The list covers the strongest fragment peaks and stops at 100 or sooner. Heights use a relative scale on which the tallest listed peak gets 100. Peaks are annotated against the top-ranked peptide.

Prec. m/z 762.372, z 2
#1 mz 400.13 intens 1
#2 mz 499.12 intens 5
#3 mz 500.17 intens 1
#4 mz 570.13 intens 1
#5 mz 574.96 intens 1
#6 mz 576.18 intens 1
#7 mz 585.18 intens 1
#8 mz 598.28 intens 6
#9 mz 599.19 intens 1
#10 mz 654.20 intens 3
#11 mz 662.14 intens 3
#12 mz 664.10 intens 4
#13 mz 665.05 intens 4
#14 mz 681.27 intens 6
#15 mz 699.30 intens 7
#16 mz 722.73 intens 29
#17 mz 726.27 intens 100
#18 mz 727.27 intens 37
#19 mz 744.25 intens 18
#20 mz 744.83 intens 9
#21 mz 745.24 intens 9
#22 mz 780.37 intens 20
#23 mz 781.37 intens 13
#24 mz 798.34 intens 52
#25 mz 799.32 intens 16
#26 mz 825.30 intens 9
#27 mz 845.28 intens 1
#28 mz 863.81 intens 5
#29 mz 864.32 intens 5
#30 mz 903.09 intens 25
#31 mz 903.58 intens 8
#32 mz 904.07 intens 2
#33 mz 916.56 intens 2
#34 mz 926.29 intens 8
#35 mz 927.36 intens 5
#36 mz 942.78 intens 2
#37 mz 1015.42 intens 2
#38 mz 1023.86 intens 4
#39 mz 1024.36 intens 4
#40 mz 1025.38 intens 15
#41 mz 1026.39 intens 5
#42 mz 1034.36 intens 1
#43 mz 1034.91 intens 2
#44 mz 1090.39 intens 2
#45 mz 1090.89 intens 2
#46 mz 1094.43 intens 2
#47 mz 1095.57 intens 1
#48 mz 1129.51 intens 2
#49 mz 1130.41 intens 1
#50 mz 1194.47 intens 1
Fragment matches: y6 = 726.27 | y7 +V = 825.30 | y8 +T = 926.29 | y9 +V = 1025.38 | b5 = 499.12 | b6 +V = 598.28 | b7 +T = 699.30 | b8 +V = 798.34 | b11 +PAY = 1129.51 | b7-H2O = 681.27 | b8-H2O = 780.37 | b5 iso1 = 500.17 | b6 iso1 = 599.19 | y6 iso1 = 727.27 | b8 iso1 = 799.32 | y8 iso1 = 927.36 | y9 iso1 = 1026.39 | b11 iso1 = 1130.41
Best match: VNDAVVTVPAYFND - 0.90
Chemical formula: C69H102N16O23; Monoisotopic mass: 1522.7304 Da; Bond coverage: 5 of 13; Cleavage: one end was not made by the enzyme; Order taken from the database: V1-V5, P9-Y11, F12-D14

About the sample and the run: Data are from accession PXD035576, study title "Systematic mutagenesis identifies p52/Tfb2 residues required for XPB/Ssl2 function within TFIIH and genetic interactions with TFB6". The sample derives from Saccharomyces cerevisiae. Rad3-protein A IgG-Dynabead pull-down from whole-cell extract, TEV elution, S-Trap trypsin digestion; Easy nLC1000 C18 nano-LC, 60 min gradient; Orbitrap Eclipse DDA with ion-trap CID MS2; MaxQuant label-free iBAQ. The enzyme used for digestion was trypsin. For these measurements the instrument was Orbitrap Eclipse. Fragment m/z values are accurate only to about 0.5.